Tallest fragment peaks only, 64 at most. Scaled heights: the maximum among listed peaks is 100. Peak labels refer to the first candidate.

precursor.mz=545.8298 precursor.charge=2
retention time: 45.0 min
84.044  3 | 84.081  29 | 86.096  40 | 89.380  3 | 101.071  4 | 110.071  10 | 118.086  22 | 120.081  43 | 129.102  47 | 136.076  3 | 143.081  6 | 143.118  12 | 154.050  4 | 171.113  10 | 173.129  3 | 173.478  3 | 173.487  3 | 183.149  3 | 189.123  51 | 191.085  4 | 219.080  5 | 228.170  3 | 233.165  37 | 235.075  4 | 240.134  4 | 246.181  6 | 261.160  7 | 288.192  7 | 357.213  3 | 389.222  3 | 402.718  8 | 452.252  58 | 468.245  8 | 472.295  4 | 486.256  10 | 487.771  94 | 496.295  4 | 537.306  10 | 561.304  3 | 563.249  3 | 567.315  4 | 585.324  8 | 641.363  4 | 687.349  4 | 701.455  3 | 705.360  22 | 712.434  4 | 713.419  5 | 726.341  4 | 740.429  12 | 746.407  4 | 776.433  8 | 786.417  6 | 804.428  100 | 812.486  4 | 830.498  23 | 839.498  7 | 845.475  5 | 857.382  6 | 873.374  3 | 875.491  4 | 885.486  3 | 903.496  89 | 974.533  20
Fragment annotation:
mz,ion
84.044,immonium E-H2O
84.081,immonium K-NH3
86.096,immonium L/I
118.086,y1
120.081,immonium F
228.170,y2-H2O
246.181,y2
701.455,y6
746.407,b6
845.475,b7
Top candidate: EIFKEVVKV (tentative, 50%)
Likely interfering peptide: KIM(ox)ATSGVVAV, charge 2, m/z 546.31; its peaks: y2 189.123, y3 288.192, b3 389.222, b5 561.304, b7 705.360, b8 804.428, b9 903.496, b10 974.533

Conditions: The sample derives from Homo sapiens. HLA-I complexes from SK-N-MC/HLA-A*02:01 cells were immunoprecipitated (bb7.2 then w6/32) and acid-eluted. Peptides were fractionated on monolithic C18 RP-HPLC into pools, then analysed label-free on an Orbitrap Fusion. Recorded for this sample: run type: fraction series; strain: SK-N-MC expressing HLA-A*02:01; material: cells; health: Ewing sarcoma; treatment: interferon gamma; dose: 100 IU/mL; time: 24 h; extract: HLA class I peptides (bb7.2 immunoprecipitation); fraction: 7. No enzymatic digestion preceded the measurement of these peptides. The instrument in this experiment was Orbitrap Fusion; ions were fragmented by HCD.